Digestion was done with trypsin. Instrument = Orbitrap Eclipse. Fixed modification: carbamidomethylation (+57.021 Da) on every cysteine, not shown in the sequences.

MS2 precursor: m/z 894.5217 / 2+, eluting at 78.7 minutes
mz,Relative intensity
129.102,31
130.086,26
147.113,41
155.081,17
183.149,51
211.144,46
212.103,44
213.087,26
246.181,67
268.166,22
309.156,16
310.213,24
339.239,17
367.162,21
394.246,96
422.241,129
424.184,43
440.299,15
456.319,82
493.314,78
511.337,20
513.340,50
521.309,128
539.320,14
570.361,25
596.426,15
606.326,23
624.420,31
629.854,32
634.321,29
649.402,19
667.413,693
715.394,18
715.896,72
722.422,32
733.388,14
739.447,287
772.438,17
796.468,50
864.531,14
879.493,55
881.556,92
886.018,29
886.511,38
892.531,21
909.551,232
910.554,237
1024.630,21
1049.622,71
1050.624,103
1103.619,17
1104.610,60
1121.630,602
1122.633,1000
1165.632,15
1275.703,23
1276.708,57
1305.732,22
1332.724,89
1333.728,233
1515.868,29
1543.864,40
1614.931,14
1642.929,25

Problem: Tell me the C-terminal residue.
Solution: K, that is, lysine.

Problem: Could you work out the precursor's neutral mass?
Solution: The m/z less the proton mass (1.00728), all multiplied by 2, is 1787.029 Da.

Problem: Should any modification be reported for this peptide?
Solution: Modifications to report: none.

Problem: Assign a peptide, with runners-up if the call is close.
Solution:
1. RLVAAIDGLPDPGGPLVK (very high, 99%)

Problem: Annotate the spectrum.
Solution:
129.102,y_1-H2O
130.086,y_1-NH3
147.113,y_1
155.081,internal PG
183.149,internal LP-CO
211.144,internal LP
212.103,internal PGG
213.087,internal PD
246.181,y_2
268.166,internal GLP
309.156,internal PGGP
310.213,internal PLV
367.162,internal PDPG
422.241,internal PGGPL
424.184,internal PDPGG
440.299,b_4
456.319,y_4
511.337,b_5
513.340,y_5
521.309,internal PGGPLV
570.361,y_6
596.426,a_6
624.420,b_6
667.413,y_7
715.394,b_15++
722.422,b_7-NH3
739.447,b_7
796.468,b_8
879.493,y_9
881.556,a_9
886.018,parent-NH3++
892.531,b_9-NH3
909.551,b_9
910.554,b_9 M+1
1103.619,b_11-H2O
1104.610,b_11-NH3
1121.630,b_11
1275.703,b_13
1332.724,b_14

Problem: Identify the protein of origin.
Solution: TPM domain-containing protein (KIW84_064017, A0A9D4WBK9, Pisum sativum), residues 225 to 242.

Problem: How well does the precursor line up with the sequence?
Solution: m/z calculated: 894.5225. Resulting error: -0.9 ppm.

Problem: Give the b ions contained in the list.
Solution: b4, b5, b6, b7, b8, b9, b11, b13, b14 and b15.

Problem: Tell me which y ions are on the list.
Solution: y1, y2, y4, y5, y6, y7 and y9.